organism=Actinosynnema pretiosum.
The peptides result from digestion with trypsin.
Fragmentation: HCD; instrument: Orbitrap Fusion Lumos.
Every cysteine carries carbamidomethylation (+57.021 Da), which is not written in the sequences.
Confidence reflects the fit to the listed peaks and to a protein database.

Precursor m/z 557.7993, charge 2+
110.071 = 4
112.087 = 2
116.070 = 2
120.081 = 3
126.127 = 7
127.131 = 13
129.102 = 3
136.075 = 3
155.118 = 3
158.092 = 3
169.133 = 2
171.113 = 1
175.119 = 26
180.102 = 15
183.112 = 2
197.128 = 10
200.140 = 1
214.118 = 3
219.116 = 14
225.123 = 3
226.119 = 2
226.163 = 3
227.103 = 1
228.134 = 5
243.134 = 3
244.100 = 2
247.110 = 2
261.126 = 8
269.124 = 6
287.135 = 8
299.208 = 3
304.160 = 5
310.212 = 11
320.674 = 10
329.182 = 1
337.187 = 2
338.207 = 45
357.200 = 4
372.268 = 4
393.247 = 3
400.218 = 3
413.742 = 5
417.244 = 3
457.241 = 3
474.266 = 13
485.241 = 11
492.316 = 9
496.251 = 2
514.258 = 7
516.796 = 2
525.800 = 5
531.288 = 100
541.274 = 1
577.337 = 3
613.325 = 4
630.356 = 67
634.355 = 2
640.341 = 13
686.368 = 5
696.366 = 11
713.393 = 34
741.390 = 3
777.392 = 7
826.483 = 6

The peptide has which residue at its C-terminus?
Arginine [R].

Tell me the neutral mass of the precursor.
1113.584 Da, where the mass equals 2 times (m/z − 1.00728).

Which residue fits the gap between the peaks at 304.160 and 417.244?
The gap amounts to 113.084; the matching residue is leucine or isoleucine (L/I) at residue mass 113.084.

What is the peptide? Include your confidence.
(pyro)-QLLM(ox)VGGLER 99%

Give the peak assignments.
  175.119 y1
  304.160 y2
  417.244 y3
  474.266 y4
  531.288 y5
  630.356 y6
  777.392 y7
  225.123 b2
  338.207 b3
  485.241 b4
  158.092 y1-NH3
  287.135 y2-NH3
  400.218 y3-NH3
  457.241 y4-NH3
  514.258 y5-NH3
  613.325 y6-NH3
  713.393 y7-CH4SO
  577.337 b6-CH4SO
  634.355 b7-CH4SO
  197.128 a2
  310.212 a3
  525.800 precursor-CH4SO++
  171.113 int. GL
  214.118 int. VGG
  219.116 int. M(ox)V-CO
  228.134 int. GGL
  243.134 int. LE
  247.110 int. M(ox)V
  261.126 int. LM(ox)
  112.087 immonium R-NH3